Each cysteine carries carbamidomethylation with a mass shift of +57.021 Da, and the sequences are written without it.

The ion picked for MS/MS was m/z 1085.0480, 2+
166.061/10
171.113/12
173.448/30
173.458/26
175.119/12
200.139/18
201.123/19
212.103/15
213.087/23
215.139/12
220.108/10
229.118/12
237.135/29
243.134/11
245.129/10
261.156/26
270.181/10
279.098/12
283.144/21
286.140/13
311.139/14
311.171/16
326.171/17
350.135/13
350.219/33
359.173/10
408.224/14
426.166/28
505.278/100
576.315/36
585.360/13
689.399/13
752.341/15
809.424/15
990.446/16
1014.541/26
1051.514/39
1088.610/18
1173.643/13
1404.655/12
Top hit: GLVEM[Oxidation]FDSSVGAGTILAPFGGK
Probability: 90%
Lower-ranked matches: none found
PTMs: oxidation on M5; Calculated mass: 2168.0824 Da; Mass error: -0.4 ppm; Explained intensity: 32%; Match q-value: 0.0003; Observed mass: 2168.081 Da; Order not fixed by the main ion series: G1-L2, E4-V10, G11-I15, G20-K22
Peak identities: 171.113 is b2, 261.156 is y3, 270.181 is b3, 350.135 is FDS internal, 359.173 is PFGG internal, 408.224 is y4, 505.278 is y5, 576.315 is y6, 689.399 is y7, 1088.610 is y12
Likely co-fragmented peptide: VHLLGMLTEAIHTPFMSDR [z=2] - 175.119 is y1, 237.135 is b2, 350.219 is b3, 752.341 is y6, 990.446 is y8, 1404.655 is y12

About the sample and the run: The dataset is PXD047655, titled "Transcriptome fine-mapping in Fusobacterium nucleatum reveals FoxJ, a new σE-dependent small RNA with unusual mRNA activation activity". Biological source: Fusobacterium nucleatum subsp. nucleatum ATCC 23726. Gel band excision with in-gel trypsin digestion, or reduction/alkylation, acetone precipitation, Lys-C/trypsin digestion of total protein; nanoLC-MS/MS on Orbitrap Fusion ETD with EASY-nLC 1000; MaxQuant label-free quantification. Sample details: strain: ATCC 23726; material: cells; genome: NZ_CP028109.1. The sample was digested using trypsin. Which instrument and fragmentation? Orbitrap Fusion and HCD.